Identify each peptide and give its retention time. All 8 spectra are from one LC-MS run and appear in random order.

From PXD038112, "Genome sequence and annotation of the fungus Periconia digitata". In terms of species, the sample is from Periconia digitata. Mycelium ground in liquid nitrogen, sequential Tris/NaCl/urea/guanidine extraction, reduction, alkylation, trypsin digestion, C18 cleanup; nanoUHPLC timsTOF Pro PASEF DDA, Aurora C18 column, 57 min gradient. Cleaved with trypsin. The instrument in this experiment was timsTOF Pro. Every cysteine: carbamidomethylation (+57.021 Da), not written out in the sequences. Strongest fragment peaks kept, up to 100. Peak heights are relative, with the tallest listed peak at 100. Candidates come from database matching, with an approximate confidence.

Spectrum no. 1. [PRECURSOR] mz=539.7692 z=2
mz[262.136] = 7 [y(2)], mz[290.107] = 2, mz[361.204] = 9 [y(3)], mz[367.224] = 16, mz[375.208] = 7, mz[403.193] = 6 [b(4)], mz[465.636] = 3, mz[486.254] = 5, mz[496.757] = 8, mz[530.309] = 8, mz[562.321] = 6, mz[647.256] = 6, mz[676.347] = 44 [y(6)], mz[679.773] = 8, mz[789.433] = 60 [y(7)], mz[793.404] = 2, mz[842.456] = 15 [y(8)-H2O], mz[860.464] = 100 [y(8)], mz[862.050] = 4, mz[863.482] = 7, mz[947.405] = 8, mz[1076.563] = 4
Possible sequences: {"SMAIDSIVDK": "almost certain"}
Eluted at 26.3 min

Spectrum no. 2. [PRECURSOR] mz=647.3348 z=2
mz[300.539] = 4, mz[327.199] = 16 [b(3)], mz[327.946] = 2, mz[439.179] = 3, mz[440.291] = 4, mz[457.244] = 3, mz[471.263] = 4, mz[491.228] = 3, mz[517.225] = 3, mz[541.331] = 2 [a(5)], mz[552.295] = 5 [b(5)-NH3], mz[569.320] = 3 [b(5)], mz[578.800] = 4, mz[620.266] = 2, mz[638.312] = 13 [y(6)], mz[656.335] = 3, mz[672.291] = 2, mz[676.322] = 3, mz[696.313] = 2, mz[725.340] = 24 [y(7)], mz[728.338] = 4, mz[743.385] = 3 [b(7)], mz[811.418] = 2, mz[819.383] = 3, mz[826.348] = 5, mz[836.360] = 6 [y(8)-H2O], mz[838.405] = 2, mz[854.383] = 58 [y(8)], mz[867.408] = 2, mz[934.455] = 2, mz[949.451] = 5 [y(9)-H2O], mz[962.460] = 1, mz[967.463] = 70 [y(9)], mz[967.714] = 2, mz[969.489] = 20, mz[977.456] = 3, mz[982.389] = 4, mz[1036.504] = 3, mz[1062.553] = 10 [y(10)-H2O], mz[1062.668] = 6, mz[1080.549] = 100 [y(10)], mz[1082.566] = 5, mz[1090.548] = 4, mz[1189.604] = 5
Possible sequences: {"NVLIESSYGSPK": "almost certain"}
Eluted at 20.1 min

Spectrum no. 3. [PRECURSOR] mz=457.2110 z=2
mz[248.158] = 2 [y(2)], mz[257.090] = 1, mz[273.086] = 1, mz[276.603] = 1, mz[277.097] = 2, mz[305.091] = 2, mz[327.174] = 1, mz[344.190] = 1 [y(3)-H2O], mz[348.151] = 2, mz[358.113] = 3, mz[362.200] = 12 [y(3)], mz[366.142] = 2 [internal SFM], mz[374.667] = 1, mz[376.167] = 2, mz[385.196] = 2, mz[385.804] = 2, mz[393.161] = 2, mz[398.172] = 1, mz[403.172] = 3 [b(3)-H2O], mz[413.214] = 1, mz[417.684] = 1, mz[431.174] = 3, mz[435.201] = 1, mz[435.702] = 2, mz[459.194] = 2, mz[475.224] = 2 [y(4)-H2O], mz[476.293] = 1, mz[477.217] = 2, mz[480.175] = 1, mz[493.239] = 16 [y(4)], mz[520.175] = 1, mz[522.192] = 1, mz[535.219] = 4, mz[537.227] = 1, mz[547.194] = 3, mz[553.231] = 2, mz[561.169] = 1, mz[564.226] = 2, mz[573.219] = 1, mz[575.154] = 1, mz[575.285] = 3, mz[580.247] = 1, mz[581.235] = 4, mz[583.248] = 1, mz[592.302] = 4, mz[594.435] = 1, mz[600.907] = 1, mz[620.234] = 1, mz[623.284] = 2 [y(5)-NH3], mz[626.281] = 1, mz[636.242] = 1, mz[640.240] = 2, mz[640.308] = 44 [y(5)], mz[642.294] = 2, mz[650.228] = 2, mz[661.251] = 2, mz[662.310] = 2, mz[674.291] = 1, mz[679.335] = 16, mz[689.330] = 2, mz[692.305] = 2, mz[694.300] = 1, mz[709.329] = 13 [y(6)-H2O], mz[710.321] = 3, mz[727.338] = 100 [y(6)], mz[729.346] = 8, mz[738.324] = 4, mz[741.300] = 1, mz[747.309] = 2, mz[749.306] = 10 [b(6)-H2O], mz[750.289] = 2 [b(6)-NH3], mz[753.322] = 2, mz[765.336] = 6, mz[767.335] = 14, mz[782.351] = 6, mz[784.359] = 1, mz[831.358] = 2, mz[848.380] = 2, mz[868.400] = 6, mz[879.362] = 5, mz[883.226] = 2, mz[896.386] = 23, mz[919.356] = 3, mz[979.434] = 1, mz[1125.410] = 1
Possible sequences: {"WSFMNTK": "almost certain"}
Eluted at 24.6 min

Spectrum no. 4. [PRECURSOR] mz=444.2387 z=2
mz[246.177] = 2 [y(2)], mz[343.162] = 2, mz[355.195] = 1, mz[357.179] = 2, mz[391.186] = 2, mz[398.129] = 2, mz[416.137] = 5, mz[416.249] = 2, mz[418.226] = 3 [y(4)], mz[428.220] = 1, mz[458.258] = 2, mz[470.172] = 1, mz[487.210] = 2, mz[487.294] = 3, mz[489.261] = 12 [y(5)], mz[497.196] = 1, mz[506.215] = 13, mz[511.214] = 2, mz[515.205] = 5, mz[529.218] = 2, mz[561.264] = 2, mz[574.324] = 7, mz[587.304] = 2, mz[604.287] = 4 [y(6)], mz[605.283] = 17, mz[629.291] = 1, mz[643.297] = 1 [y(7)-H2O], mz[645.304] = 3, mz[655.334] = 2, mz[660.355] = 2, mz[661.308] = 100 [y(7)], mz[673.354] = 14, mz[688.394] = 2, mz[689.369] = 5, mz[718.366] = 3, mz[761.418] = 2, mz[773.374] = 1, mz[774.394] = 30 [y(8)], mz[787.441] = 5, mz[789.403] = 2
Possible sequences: {"LIGDAGDVK": "almost certain"}
Eluted at 13.5 min

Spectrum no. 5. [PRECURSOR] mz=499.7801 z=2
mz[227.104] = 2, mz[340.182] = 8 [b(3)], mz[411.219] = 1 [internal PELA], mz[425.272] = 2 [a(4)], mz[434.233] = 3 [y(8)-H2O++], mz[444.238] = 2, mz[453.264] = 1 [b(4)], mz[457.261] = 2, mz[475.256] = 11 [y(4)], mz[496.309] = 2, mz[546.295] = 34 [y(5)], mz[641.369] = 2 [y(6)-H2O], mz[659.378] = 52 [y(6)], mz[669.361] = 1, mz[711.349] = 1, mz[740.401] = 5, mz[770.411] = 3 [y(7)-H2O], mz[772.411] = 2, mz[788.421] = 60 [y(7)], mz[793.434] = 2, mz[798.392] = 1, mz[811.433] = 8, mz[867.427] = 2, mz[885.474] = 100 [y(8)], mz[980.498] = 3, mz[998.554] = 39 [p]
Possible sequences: {"LPELASNVR": "almost certain"}
Eluted at 19.6 min

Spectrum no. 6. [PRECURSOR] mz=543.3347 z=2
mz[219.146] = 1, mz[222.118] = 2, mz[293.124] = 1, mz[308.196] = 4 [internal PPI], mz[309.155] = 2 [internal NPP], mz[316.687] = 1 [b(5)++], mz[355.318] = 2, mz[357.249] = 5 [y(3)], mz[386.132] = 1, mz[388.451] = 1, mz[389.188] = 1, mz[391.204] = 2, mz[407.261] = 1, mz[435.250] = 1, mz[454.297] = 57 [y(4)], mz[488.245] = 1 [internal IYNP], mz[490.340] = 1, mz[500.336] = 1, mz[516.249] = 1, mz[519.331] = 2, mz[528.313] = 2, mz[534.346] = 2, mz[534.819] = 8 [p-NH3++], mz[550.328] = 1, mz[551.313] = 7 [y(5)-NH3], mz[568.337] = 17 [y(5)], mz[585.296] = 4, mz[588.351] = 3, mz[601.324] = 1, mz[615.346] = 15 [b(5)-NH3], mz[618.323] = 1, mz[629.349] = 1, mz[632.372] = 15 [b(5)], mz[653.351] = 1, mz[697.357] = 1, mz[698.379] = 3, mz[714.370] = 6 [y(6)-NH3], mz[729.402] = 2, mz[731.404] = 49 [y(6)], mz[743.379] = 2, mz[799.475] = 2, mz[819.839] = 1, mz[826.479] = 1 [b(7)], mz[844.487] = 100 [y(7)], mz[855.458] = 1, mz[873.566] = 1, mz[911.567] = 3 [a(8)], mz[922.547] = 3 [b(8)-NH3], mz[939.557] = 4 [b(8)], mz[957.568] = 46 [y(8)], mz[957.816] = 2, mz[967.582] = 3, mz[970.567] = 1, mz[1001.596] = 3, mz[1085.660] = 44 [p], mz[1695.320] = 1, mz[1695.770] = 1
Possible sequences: {"KIIYNPPIK": "almost certain"}
Eluted at 15.0 min

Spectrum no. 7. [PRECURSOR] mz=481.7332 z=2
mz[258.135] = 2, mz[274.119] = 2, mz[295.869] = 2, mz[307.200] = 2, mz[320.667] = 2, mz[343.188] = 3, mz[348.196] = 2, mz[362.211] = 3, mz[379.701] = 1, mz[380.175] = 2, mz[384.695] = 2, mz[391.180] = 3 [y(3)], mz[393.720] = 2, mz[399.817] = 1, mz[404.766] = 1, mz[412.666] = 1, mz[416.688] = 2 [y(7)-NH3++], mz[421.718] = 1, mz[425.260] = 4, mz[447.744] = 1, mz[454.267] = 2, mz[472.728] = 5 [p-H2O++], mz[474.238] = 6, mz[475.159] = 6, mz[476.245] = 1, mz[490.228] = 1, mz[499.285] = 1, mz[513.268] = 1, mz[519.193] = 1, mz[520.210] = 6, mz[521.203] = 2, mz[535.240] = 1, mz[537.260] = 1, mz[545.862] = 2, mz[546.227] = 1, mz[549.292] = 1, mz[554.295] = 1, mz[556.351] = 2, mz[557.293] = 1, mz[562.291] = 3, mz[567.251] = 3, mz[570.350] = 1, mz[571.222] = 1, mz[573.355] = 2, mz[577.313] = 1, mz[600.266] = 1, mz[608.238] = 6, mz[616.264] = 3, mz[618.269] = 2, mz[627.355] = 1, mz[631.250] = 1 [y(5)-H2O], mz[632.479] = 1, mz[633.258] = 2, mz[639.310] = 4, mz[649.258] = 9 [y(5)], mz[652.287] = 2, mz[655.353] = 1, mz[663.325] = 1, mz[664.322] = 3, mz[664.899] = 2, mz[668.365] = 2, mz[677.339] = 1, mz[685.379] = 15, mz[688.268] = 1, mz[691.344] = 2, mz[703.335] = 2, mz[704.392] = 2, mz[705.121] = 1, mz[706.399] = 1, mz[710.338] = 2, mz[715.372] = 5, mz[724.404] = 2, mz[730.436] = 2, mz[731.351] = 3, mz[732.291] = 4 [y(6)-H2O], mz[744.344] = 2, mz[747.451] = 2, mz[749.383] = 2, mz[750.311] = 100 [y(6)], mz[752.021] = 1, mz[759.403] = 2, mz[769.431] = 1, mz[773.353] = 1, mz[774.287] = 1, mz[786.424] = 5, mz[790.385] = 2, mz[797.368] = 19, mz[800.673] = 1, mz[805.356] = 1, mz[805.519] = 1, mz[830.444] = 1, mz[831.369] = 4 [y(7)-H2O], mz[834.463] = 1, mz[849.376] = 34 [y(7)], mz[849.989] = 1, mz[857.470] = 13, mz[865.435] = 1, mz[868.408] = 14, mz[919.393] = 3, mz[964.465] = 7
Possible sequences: {"IVTEEDEK": "highly likely"}
Eluted at 3.4 min

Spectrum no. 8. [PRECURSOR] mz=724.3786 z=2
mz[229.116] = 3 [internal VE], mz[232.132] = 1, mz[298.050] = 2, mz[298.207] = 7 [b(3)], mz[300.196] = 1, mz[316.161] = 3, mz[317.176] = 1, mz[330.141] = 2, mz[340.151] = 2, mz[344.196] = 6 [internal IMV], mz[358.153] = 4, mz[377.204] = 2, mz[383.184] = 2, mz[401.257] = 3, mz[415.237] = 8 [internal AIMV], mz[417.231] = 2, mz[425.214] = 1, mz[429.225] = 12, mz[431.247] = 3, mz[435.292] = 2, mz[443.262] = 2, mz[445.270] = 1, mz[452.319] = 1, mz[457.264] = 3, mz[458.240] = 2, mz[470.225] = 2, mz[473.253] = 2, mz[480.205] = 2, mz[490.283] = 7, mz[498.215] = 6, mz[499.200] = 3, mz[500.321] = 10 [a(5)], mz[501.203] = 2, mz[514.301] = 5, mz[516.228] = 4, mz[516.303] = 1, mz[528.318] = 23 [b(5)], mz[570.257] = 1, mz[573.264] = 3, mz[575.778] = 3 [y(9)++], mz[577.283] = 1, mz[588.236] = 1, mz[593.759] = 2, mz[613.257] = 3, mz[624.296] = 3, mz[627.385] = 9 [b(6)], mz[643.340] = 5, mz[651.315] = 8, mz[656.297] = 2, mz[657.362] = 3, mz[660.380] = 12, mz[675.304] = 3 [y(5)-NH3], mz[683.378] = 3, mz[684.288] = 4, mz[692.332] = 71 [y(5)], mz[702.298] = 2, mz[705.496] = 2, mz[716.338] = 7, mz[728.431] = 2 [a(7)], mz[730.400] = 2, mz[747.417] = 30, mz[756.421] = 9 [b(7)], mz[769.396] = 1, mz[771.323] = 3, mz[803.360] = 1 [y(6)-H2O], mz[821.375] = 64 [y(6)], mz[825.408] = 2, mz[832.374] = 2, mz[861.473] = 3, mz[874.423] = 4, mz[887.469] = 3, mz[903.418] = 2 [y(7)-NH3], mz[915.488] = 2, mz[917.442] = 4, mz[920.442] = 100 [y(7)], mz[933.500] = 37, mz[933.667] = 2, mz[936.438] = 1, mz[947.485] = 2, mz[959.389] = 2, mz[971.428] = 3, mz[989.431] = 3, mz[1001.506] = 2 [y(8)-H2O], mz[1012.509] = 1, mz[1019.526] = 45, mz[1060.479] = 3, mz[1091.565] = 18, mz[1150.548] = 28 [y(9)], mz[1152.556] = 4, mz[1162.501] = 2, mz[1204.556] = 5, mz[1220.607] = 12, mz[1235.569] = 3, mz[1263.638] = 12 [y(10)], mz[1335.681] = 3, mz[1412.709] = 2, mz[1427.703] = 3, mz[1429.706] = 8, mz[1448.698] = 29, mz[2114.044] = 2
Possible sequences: {"LAIMVVEPEYQR": "almost certain"}
Eluted at 31.3 min